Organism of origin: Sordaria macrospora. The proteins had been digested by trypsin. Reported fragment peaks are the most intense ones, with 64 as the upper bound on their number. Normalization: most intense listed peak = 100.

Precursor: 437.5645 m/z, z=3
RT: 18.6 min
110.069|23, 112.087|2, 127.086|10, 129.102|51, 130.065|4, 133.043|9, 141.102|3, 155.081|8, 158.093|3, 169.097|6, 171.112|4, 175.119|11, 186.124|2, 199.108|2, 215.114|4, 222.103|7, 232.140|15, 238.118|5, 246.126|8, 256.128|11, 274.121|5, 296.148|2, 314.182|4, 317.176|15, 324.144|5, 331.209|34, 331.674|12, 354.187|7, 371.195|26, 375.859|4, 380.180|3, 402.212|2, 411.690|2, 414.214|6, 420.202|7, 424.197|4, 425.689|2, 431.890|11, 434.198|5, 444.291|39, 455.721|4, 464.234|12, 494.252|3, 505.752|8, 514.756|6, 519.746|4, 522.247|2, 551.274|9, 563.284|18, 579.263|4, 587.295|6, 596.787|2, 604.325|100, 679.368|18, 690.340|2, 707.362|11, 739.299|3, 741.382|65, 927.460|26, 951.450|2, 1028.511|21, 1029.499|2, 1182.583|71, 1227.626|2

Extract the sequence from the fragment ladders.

The precursor is at m/z 437.5645, its charge is 3+, and its neutral mass is 1309.672 Da.

y series, C-terminal residue first, counted from water plus a proton (19.018):
y1 175.119: +156.101 = R
y2 232.140: +57.021 = G
y3 331.209: +99.069 = V
y4 444.291: +113.082 = L/I
y5 604.325: +160.034 = C(+57.02)
y6 741.382: +137.057 = H
y7 927.460: +186.078 = W
y8 1028.511: +101.051 = T
y10 1182.583: +154.072 = a mass that would fit G + P
Remaining mass between the last y ion and MH+: 128.10 = K

Reading the b ions from the N-terminus, with a proton (1.007) as the start:
b2 186.124: +185.117 = a mass that would fit G + K
b 707.362: +521.238 = an unread stretch

b 186.124 plus y 1182.583 differs from the neutral mass plus two protons by 57.02 = G
b 186.124 plus y 1028.511 differs from the neutral mass plus two protons by 97.05 = P

The matched peptide is KGPTWHC[+57.0215]IVGR, calculated mass 1309.671 Da. The ladders do not distinguish L from I.

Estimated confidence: 0.99
Marked peaks:
mz,ion
112.087,immonium R-NH3
127.086,GP-CO internal
133.043,immonium C(cam)
155.081,GP internal
158.093,y1-NH3
169.097,b2-NH3
171.112,PT-CO internal
175.119,y1
186.124,b2
199.108,PT internal
215.114,y2-NH3
232.140,y2
238.118,GPT-H2O internal
246.126,C[+57.0215]I-CO internal
256.128,GPT internal
274.121,C[+57.0215]I internal
296.148,WH-CO internal
314.182,y3-NH3
324.144,WH internal
331.209,y3
354.187,b6²⁺
371.195,y6²⁺
375.859,y9³⁺
425.689,b7-NH3²⁺
431.890,p-NH3³⁺
434.198,b7²⁺
444.291,y4
455.721,y7-NH3²⁺
464.234,y7²⁺
505.752,y8-H2O²⁺
514.756,y8²⁺
522.247,PTWH internal
563.284,y9²⁺
587.295,y5-NH3
604.325,y5
679.368,a6
690.340,b6-NH3
707.362,b6
741.382,y6
927.460,y7
1028.511,y8
1182.583,y10